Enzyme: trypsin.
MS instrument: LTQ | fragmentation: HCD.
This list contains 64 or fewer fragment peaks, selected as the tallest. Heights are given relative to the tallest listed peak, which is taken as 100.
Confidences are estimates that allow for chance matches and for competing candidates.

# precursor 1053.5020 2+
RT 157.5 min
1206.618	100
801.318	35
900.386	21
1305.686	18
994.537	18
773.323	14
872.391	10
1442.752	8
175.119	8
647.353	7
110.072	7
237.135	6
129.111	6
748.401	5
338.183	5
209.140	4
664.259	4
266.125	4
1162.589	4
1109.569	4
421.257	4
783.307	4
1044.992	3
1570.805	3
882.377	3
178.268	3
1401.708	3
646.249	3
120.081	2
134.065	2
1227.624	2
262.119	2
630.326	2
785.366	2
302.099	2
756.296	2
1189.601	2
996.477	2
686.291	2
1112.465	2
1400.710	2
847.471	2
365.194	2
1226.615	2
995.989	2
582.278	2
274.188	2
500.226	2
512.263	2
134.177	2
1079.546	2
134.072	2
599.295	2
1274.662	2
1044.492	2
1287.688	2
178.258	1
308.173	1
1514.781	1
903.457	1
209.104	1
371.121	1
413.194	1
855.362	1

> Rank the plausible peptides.
DGESFGAHVPDFVTPEFVR
Reliability: 0.99

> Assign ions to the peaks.
110.072 -> immonium H, 120.081 -> immonium F, 175.119 -> y1, 209.104 -> AH internal, 209.140 -> HV-CO internal, 237.135 -> HV internal, 266.125 -> GAH internal, 274.188 -> y2, 302.099 -> b3, 308.173 -> AHV internal, 365.194 -> GAHV internal, 371.121 -> b4-H2O, 413.194 -> FGAH internal, 421.257 -> y3, 630.326 -> y5-NH3, 646.249 -> b7-H2O, 647.353 -> y5, 664.259 -> b7, 748.401 -> y6, 773.323 -> a8, 783.307 -> b8-H2O, 801.318 -> b8, 847.471 -> y7, 872.391 -> a9, 882.377 -> b9-H2O, 900.386 -> b9, 994.537 -> y8, 995.989 -> y18 2+, 1044.492 -> prec-H2O 2+, 1044.992 -> prec-NH3 2+, 1109.569 -> y9, 1112.465 -> b11, 1189.601 -> y10-NH3, 1206.618 -> y10, 1305.686 -> y11, 1442.752 -> y12, 1570.805 -> y14

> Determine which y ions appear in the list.
y1, y2, y3, y5, y6, y7, y8, y9, y10, y11, y12, y14 and y18.

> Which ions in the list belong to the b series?
b3, b7, b8, b9 and b11.

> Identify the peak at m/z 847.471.
The peak at m/z 847.471 belongs to y7, i.e. the last 7 residues (VTPEFVR), charge 1+.